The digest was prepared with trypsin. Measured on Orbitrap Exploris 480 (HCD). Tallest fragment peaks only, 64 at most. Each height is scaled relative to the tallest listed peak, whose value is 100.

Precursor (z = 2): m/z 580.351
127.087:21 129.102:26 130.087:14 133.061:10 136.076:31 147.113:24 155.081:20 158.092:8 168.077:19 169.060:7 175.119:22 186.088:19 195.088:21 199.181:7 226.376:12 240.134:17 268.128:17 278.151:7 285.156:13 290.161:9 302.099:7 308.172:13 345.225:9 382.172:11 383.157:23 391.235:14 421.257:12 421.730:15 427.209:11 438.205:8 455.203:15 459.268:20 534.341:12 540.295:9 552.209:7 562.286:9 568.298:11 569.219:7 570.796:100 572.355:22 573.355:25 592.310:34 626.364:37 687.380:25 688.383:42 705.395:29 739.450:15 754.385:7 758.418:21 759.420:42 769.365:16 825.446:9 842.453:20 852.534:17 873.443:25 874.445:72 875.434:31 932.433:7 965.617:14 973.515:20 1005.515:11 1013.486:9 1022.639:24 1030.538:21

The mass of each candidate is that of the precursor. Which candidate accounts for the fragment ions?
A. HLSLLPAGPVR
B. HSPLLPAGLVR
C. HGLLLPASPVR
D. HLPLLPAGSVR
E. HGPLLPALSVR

Option C: HGLLLPASPVR.

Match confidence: 99%
Ions assigned:
m/z 626.364: y6
m/z 1022.639: y10
m/z 175.119: y1
m/z 195.088: b2
m/z 852.534: y8
m/z 739.450: y7
m/z 965.617: y9
m/z 308.172: b3
m/z 421.257: b4
m/z 534.341: b5
m/z 290.161: b3-H2O
m/z 158.092: y1-NH3
Another precursor seems to contribute: QGVDADINGLR (2+), giving b2 186.088, b3 285.156, y3 345.225, y4 459.268, y5 572.355, y6 687.380, y7 758.418, y8 873.443